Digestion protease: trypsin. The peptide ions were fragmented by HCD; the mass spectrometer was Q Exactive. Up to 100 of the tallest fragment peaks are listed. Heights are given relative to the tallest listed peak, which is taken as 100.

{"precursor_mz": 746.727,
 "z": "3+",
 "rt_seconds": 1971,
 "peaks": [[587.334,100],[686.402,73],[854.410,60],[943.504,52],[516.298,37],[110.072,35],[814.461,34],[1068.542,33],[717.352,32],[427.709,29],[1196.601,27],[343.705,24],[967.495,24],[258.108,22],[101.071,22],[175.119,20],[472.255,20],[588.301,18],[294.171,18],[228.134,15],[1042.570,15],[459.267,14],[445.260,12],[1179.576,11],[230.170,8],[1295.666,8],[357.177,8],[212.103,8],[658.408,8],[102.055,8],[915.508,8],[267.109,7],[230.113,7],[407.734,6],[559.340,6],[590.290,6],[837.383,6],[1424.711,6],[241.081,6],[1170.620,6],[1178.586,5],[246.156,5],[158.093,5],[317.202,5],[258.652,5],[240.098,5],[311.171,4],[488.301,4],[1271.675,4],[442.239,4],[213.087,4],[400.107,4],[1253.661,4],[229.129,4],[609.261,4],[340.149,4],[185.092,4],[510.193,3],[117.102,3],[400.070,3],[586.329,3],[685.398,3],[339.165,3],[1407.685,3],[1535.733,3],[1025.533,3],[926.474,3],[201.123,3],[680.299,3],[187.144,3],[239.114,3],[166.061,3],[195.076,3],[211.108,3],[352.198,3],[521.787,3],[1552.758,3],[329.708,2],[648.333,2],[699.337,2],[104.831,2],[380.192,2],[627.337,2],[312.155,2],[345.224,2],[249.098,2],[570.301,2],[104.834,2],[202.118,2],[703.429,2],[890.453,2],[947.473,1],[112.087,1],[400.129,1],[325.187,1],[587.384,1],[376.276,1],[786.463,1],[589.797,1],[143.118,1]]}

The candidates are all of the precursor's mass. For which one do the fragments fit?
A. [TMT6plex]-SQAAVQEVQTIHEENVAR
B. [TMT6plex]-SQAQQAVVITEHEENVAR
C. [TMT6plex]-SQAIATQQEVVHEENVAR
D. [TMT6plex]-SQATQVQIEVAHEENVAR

Option A.

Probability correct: 0.99
Interpreted peaks: 587.334: b4+ | 686.402: b5+ | 854.410: y7+ | 943.504: b7+ | 516.298: b3+ | 110.072: H immonium | 814.461: b6+ | 1068.542: y9+ | 717.352: y6+ | 427.709: y7++ | 1196.601: y10+ | 967.495: y8+ | 258.108: int QE | 101.071: Q immonium | 175.119: y1+ | 228.134: int VQ | 1042.570: b8+ | 459.267: y4+ | 445.260: b2+ | 1179.576: y10-NH3+ | 230.170: tag ion | 1295.666: y11+ | 357.177: int VQE | 212.103: int QT-H2O | 658.408: a5+ | 102.055: E immonium | 915.508: a7+ | 267.109: int HE | 230.113: int QT | 559.340: a4+ | 590.290: y10-NH3++ | 837.383: y7-NH3+ | 1424.711: y12+ | 1170.620: b9+ | 1178.586: y10-H2O+ | 246.156: y2+ | 158.093: y1-NH3+ | 317.202: b1+ | 240.098: int QE-H2O | 488.301: a3+ | 1271.675: b10+ | 442.239: y4-NH3+ | 1253.661: b10-H2O+ | 229.129: y2-NH3+ | 510.193: int HEEN | 339.165: int VQE-H2O | 1407.685: y12-NH3+ | 1535.733: y13-NH3+ | 926.474: b7-NH3+ | 239.114: int HE-CO | 352.198: int TIH | 1552.758: y13+ | 648.333: y11++ | 699.337: y6-H2O+ | 380.192: int IHE | 345.224: y3+ | 249.098: int HE-H2O | 202.118: int QT-CO | 890.453: b14++ | 947.473: b15++ | 112.087: R-NH3 immonium | 786.463: a6+ | 589.797: y10-H2O++